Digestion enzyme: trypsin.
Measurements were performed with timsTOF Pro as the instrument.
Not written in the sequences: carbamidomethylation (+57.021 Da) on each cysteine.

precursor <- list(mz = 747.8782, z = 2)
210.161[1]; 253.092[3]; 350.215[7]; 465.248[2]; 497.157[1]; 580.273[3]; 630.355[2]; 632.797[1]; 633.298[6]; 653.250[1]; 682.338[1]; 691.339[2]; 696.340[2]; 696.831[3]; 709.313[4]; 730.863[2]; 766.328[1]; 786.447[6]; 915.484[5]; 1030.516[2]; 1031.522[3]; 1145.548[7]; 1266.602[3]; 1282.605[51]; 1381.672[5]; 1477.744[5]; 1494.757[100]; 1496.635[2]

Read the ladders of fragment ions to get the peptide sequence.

For precursor m/z 747.8782 and charge 2+: neutral mass 1493.742 Da.

y series | from C-terminus | start H2O + H+ (19.018):
y(n) 630.355: +611.337 = a gap, not read here
y(n) 786.447: +156.092 = a gap (could be R, or G + V, in either order)
y(n) 915.484: +129.037 = E
y(n) 1030.516: +115.032 = D
y(n) 1145.548: +115.032 = D
y(n) 1282.605: +137.057 = H
y(n) 1381.672: +99.067 = V
Gap between the last y ion and the whole peptide (MH+): 113.08 = L/I

b ions: N-terminus first, starting mass one proton (1.007):
b(n) 350.215: +349.208 = a gap, not read here
b(n) 465.248: +115.033 = D
b(n) 580.273: +115.025 = D
b(n) 709.313: +129.040 = E
b(n) 766.328: +57.015 = G

b 766.328 plus y 630.355 differs from the neutral mass plus two protons by 99.07 = V

Partial sequence: LVHDDEGV<611.337>. L stands for leucine or isoleucine, which have the same mass.

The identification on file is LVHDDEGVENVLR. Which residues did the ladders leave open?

ENVLR accounts for the 611.337 gap (calc. 611.339).
Whole peptide: calculated 1493.747 Da, measured 1493.742.

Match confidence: 0.99
Fragment matches: 1494.757 is precursor+; 1282.605 is y(11)+; 350.215 is b(3)+; 1145.548 is y(10)+; 786.447 is y(7)+; 633.298 is y(11)-NH3++; 1381.672 is y(12)+; 915.484 is y(8)+; 709.313 is b(6)+; 253.092 is int. HD; 580.273 is b(5)+; 1031.522 is y(9)+ isotope; 465.248 is b(4)+; 1030.516 is y(9)+; 630.355 is y(5)+; 691.339 is y(12)++; 682.338 is y(12)-H2O++; 766.328 is b(7)+; 632.797 is y(11)-H2O++